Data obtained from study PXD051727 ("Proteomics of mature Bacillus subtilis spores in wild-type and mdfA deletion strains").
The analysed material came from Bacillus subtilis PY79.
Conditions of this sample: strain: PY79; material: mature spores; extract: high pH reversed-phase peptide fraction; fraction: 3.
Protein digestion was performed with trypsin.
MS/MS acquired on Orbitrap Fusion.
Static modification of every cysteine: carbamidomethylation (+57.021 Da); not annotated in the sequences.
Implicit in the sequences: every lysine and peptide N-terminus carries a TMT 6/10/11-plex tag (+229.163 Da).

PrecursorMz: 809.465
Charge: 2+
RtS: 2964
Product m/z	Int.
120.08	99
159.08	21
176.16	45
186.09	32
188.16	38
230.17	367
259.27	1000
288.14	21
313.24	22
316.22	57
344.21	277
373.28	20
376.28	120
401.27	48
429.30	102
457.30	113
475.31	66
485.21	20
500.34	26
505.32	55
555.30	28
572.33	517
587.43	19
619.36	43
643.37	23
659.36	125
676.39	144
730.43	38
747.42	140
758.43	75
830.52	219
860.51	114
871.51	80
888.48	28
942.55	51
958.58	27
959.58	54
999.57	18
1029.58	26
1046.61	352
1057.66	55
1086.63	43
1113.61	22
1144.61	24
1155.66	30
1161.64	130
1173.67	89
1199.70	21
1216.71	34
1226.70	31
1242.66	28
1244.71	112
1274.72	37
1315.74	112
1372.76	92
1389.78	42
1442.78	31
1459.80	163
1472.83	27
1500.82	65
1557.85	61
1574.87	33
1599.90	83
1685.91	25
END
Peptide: NLN[+0.9840]SVLAGNEK (0.99)
Calculated monoisotopic mass: 1616.9139 Da
Cleavages seen: 10 of 10
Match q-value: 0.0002
Protein's organism: Bacillus subtilis
Order not shown by the fragments: none
Peak assignments:
230.17,intact tag
316.22,a1
344.21,b1
376.28,y1
429.30,a2
457.30,b2
505.32,y2
555.30,b3-NH3
572.33,b3
619.36,y3
659.36,b4
676.39,y4
730.43,a5
747.42,y5
758.43,b5
860.51,y6
871.51,b6
942.55,b7
959.58,y7
999.57,b8
1029.58,y8-NH3
1046.61,y8
1113.61,b9
1144.61,y9-NH3
1161.64,y9
1242.66,b10
1274.72,y10